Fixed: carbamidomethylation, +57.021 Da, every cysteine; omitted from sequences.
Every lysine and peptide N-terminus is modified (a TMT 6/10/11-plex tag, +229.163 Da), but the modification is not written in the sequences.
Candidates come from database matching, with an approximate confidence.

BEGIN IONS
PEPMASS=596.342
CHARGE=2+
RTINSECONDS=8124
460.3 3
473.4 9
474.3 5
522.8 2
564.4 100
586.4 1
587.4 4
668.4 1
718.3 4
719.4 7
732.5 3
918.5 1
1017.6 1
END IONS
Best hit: LM[+15.9949]LEWVR (prob. 0.90)
PTMs: oxidation on M2; Monoisotopic mass: 1190.6685 Da; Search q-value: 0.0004; Protein match: Protein SAAL1 (SAAL1, Q96ER3); Location: 217-223; Precursor neutral mass: 1190.669 Da
Peak annotations:
y3 460.3
b2-17 473.4
precursor-18^2 587.4
b4 732.5
b5 918.5
b6 1017.6

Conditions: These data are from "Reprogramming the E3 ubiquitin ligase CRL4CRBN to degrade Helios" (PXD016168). Sample: Homo sapiens. Sample details: run type: fraction series; strain: Jurkat; material: cells; health: T-cell acute lymphoblastic leukemia cell line; time: 4 hours; tmt channels: vehicle (DMSO) x3, ALV1 1 µM, ALV2 1 µM; fraction: 7. The protein sample was treated with trypsin for digestion. The fragmentation method was CID, and the measurements were made on Orbitrap Fusion Lumos. MS2 resolution: low (0.5 m/z tolerance).